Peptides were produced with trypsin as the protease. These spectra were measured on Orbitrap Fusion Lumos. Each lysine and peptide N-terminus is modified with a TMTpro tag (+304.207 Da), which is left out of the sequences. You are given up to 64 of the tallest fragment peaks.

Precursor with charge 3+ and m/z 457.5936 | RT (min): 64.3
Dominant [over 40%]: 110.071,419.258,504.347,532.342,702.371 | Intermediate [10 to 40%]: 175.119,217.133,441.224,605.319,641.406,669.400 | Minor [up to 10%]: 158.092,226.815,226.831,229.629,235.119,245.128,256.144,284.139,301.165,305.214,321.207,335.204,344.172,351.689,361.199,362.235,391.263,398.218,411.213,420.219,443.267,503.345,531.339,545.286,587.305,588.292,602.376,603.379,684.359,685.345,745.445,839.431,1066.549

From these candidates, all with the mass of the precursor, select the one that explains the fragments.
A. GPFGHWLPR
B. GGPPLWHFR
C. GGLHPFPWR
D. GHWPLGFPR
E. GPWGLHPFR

Answer: C
Matched b and y ions per candidate: 2 for A, 3 for B, 13 for C, 2 for D and 2 for E.

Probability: 99%
Peak labels: 175.12 (y1), 361.20 (y2), 229.63 (y3++), 605.32 (y4), 702.37 (y5), 351.69 (y5++), 839.43 (y6), 420.22 (y6++), 362.24 (b1), 419.26 (b2), 532.34 (b3), 669.40 (b4), 335.20 (b4++), 158.09 (y1-NH3), 344.17 (y2-NH3), 441.22 (y3-NH3), 587.31 (y4-H2O), 588.29 (y4-NH3), 685.35 (y5-NH3), 391.26 (a2), 504.35 (a3), 641.41 (a4), 217.13 (int. PF-CO), 235.12 (int. HP), 245.13 (int. PF), 256.14 (int. PW-CO), 284.14 (int. PW), 110.07 (H immonium), 305.21 (intact tag)